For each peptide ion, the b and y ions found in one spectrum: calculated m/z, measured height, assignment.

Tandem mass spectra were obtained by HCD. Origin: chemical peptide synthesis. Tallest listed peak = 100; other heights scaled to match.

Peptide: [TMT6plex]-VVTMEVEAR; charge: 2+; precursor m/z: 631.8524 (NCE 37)
```
175.119: 74.0 = y1
246.156: 100.0 = y2
329.239: 48.0 = b1
375.199: 4.0 = y3
428.307: 27.0 = b2
474.267: 23.0 = y4
529.355: 25.0 = b3
603.310: 4.0 = y5
660.395: 23.0 = b4
734.350: 8.0 = y6
789.438: 76.0 = b5
835.398: 24.0 = y7
888.506: 32.0 = b6
934.466: 48.0 = y8
1017.549: 37.0 = b7
```

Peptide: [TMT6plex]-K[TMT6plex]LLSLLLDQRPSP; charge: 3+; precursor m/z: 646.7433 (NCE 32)
```
116.071: 4.0 = y1
294.218: 4.0 = b1²⁺
300.155: 5.0 = y3
350.760: 10.0 = b2²⁺
407.302: 19.0 = b3²⁺
450.818: 16.0 = b4²⁺
507.360: 22.0 = b5²⁺
563.902: 29.0 = b6²⁺
584.315: 69.0 = y5
620.444: 13.0 = b7²⁺
677.957: 100.0 = b8²⁺
699.342: 7.0 = y6
741.987: 3.0 = b9²⁺
812.426: 9.0 = y7
820.037: 3.0 = b10²⁺
925.510: 8.0 = y8
1038.594: 4.0 = y9
1125.626: 8.0 = y10
1238.710: 2.0 = y11
```

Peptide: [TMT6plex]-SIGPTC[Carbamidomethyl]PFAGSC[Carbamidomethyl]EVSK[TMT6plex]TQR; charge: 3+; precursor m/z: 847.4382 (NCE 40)
```
175.119: 45.0 = y1
303.178: 13.0 = y2
317.202: 100.0 = b1
404.225: 16.0 = y3
424.761: 5.0 = y5²⁺
430.286: 60.0 = b2
474.295: 14.0 = y6²⁺
487.308: 98.0 = b3
618.832: 6.0 = y8²⁺
662.348: 5.0 = y9²⁺
685.408: 58.0 = b5
690.859: 10.0 = y10²⁺
726.377: 15.0 = y11²⁺
761.483: 7.0 = y4
799.912: 9.0 = y12²⁺
845.439: 89.0 = b6
848.438: 35.0 = y13²⁺
928.453: 12.0 = y14²⁺
947.584: 20.0 = y6
1027.503: 9.0 = y16²⁺
1056.014: 11.0 = y17²⁺
1089.560: 15.0 = b8
1112.556: 5.0 = y18²⁺
1160.597: 7.0 = b9
1183.598: 7.0 = b18²⁺
1217.619: 6.0 = b10
1236.657: 14.0 = y8
1323.689: 16.0 = y9
1380.710: 53.0 = y10
1451.747: 34.0 = y11
1598.816: 12.0 = y12
1695.869: 23.0 = y13
```

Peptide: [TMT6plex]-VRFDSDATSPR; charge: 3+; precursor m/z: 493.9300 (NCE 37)
```
175.119: 24.0 = y1
243.174: 17.0 = b2²⁺
272.172: 18.0 = y2
316.708: 2.0 = b3²⁺
329.239: 11.0 = b1
359.204: 17.0 = y3
374.221: 93.0 = b4²⁺
417.737: 6.0 = b5²⁺
460.251: 35.0 = y4
475.251: 100.0 = b6²⁺
485.340: 2.0 = b2
510.769: 18.0 = b7²⁺
531.289: 72.0 = y5
561.293: 18.0 = b8²⁺
576.276: 3.0 = y10²⁺
604.809: 12.0 = b9²⁺
632.408: 1.0 = b3
646.315: 17.0 = y6
733.348: 33.0 = y7
747.435: 2.0 = b4
834.467: 1.0 = b5
848.374: 7.0 = y8
949.494: 6.0 = b6
995.443: 7.0 = y9
1020.531: 3.0 = b7
1121.579: 1.0 = b8
```

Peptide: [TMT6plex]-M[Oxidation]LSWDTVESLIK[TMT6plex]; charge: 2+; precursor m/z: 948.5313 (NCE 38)
```
376.276: 100.0 = y1
377.206: 26.0 = b1
489.360: 35.0 = y2
490.290: 7.0 = b2
577.322: 7.0 = b3
602.444: 15.0 = y3
689.476: 27.0 = y4
763.401: 1.0 = b4
818.518: 19.0 = y5
878.428: 5.0 = b5
979.476: 3.0 = b6
1018.635: 17.0 = y7
1078.544: 1.0 = b7
1133.661: 8.0 = y8
1207.587: 2.0 = b8
1319.741: 5.0 = y9
1406.773: 5.0 = y10
1519.857: 3.0 = y11
```

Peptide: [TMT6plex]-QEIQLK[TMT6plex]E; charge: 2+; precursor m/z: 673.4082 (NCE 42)
```
358.229: 58.0 = b1
487.271: 100.0 = b2
505.318: 42.0 = y2
599.882: 8.0 = b6²⁺
600.355: 50.0 = b3
618.402: 29.0 = y3
728.414: 61.0 = b4
746.461: 23.0 = y4
841.498: 20.0 = b5
859.545: 17.0 = y5
988.588: 9.0 = y6
```

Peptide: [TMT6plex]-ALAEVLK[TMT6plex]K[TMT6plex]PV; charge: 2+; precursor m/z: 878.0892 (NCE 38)
```
215.139: 4.0 = y2
301.207: 50.0 = b1
414.291: 37.0 = b2
485.328: 24.0 = b3
521.873: 5.0 = y5²⁺
571.407: 9.0 = y6²⁺
572.397: 24.0 = y3
592.394: 17.0 = b7²⁺
614.371: 46.0 = b4
635.929: 3.0 = y7²⁺
671.447: 5.0 = y8²⁺
713.440: 31.0 = b5
727.989: 7.0 = y9²⁺
771.023: 100.0 = b8²⁺
819.550: 3.0 = b9²⁺
826.524: 21.0 = b6
929.655: 17.0 = y4
1042.739: 16.0 = y5
1141.807: 11.0 = y6
1183.781: 17.0 = b7
1270.850: 7.0 = y7
1341.887: 10.0 = y8
1454.971: 5.0 = y9
```

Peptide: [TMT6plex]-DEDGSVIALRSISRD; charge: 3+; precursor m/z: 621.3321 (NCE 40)
```
134.045: 3.6 = y1
290.146: 5.4 = y2
345.197: 25.0 = b1
377.178: 8.9 = y3
423.743: 3.6 = y7²⁺
459.262: 5.4 = y8²⁺
474.240: 12.5 = b2
490.262: 8.9 = y4
515.804: 1.8 = y9²⁺
565.338: 3.6 = y10²⁺
577.294: 44.7 = y5
589.267: 42.8 = b3
637.365: 76.8 = y12²⁺
643.351: 8.9 = b10²⁺
646.288: 28.6 = b4
686.867: 8.9 = b11²⁺
694.878: 10.7 = y13²⁺
733.320: 100.0 = b5
759.400: 26.8 = y14²⁺
786.925: 10.7 = b13²⁺
832.389: 71.4 = b6
945.473: 12.5 = b7
1016.510: 8.9 = b8
```